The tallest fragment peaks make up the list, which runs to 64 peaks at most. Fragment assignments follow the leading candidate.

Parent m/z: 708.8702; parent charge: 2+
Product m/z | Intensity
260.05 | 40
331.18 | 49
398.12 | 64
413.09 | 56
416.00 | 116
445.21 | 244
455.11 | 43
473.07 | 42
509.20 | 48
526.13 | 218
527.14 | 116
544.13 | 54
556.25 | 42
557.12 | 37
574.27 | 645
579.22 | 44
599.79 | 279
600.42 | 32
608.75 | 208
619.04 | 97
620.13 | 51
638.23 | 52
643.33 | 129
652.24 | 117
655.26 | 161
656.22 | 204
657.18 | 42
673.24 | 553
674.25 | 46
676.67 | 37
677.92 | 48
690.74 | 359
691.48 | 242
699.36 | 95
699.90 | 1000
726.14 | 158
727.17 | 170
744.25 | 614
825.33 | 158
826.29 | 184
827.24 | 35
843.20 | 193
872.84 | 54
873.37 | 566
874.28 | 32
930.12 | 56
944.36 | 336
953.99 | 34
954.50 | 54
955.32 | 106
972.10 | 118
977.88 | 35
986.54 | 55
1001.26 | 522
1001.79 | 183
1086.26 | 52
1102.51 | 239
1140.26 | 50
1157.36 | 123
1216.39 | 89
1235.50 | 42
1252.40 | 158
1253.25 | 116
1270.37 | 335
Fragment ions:
y2+ 260.05
y3+ 331.18
y4+ 445.21
y5+ 574.27
y8+ 873.37
y9+ 944.36
y10+ 1001.26
y11+ 1102.51
y12+ 1216.39
y12++ 608.75
y13++ 652.24
b4+ 416.00
b5+ 473.07
b6+ 544.13
b9+ 843.20
b11+ 1086.26
b12+ 1157.36
b13+ 1270.37
y5-H2O+ 556.25
y12-H2O++ 599.79
y13-H2O++ 643.33
b4-H2O+ 398.12
b5-H2O+ 455.11
b6-H2O+ 526.13
b9-H2O+ 825.33
b9-NH3+ 826.29
b10-H2O+ 954.50
b10-NH3+ 955.32
b13-H2O+ 1252.40
b7-H2O+ or y6-H2O+ 655.26
b7-NH3+ or y6-NH3+ 656.22
y6+ or b7+ 673.24
b8-H2O+ or y7-H2O+ 726.14
b8-NH3+ or y7-NH3+ 727.17
y7+ or b8+ 744.25
precursor-H2O++ 699.90
b9-NH3+ iso1 827.24
y8+ iso1 874.28
b13-H2O+ iso1 1253.25
Top hit: LSNTGAEAVENAIK
Est. probability: 0.99
Molecular formula: C59H101N17O23; Calculated mass: 1415.7256 Da; Precursor mass error: +0.2 ppm; Explained intensity: 81%; Bonds covered: 11 of 13; From protein: Pyridoxal phosphate-dependent aminotransferase (VNG_1524C, Q9HPQ4); Residues: 135-148; Observed mass: 1415.726 Da

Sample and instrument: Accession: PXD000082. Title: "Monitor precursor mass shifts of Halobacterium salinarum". Species listed for the study: Halobacterium salinarum and Homo sapiens. The study monitors systematic precursor mass shifts in high-resolution LC-MS/MS proteomics data, using tryptic digests of Halobacterium salinarum NRC-1 lysates, including a gas vesicle-depleted lysate, and human lung adenocarcinoma cell line lysates. This run is a gas vesicle-depleted lysate of H. salinarum NRC-1. Sample conditions: strain: NRC-1; material: gas vesicle-depleted cell lysate; medium: complex Halobacterium medium with trace metals (CM+). The enzyme used for digestion was trypsin. The spectra come from LTQ Orbitrap, and fragmentation was by CID. Fragment tolerance: 0.5 m/z.